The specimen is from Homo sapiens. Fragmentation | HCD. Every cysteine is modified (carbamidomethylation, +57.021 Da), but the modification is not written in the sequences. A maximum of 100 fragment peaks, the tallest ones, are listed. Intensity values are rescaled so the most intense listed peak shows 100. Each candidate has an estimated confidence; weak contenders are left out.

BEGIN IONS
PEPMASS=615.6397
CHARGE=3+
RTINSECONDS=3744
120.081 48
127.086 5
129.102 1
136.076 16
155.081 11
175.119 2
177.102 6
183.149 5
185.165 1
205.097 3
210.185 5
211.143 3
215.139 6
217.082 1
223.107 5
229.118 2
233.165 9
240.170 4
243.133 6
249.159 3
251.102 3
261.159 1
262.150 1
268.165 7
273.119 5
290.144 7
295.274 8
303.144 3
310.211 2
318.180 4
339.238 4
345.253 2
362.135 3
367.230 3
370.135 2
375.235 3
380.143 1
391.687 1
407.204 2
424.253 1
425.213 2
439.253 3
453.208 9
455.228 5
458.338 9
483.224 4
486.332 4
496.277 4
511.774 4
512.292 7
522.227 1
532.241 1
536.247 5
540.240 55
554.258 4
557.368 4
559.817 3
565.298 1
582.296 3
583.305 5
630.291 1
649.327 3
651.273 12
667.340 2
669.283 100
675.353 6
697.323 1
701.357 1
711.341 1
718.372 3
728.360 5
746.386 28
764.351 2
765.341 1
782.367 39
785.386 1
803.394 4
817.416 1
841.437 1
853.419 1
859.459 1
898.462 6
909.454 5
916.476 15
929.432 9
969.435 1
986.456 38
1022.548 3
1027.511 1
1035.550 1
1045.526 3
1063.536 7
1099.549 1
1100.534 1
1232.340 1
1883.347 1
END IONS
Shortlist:
* GPIVESYIGFIESYRD	0.99
Mods: none | Calculated mass: 1843.8992 Da | Precursor error: -1.1 ppm | Explained intensity: 77% | Bond coverage: 13 of 15 | Order not shown by the fragments: G1-P2, R15-D16
Identified fragments: immonium F 120.081, a(2) 127.086, immonium Y 136.076, b(2) 155.081, int. GF-CO 177.102, int. PI-CO 183.149, int. GF 205.097, int. PI 211.143, int. IE-CO 215.139, int. ES 217.082, int. SY-CO 223.107, int. VE 229.118, int. FI-CO 233.165, a(3) 240.170, int. IE 243.133, int. SY 251.102, int. FI 261.159, b(3) 268.165, y(2)-NH3 273.119, y(2) 290.144, int. PIV 310.211, int. IGF 318.180, a(4) 339.238, int. ESY-H2O 362.135, b(4) 367.230, int. ESY 380.143, y(6)++ 391.687, int. SYR 407.204, int. PIVE 439.253, y(3) 453.208, b(5) 496.277, y(4)-H2O 522.227, int. ESYR 536.247, y(4) 540.240, b(6)-H2O 565.298, b(6) 583.305, y(5)-H2O 651.273, y(5) 669.283, b(7)-H2O 728.360, y(6)-H2O 764.351, y(6)-NH3 765.341, y(6) 782.367, b(8)-H2O 841.437, b(8) 859.459, b(9)-H2O 898.462, b(9) 916.476, y(7) 929.432, y(8)-NH3 969.435, y(8) 986.456, a(10) 1035.550, b(10)-H2O 1045.526, b(10) 1063.536, y(9) 1099.549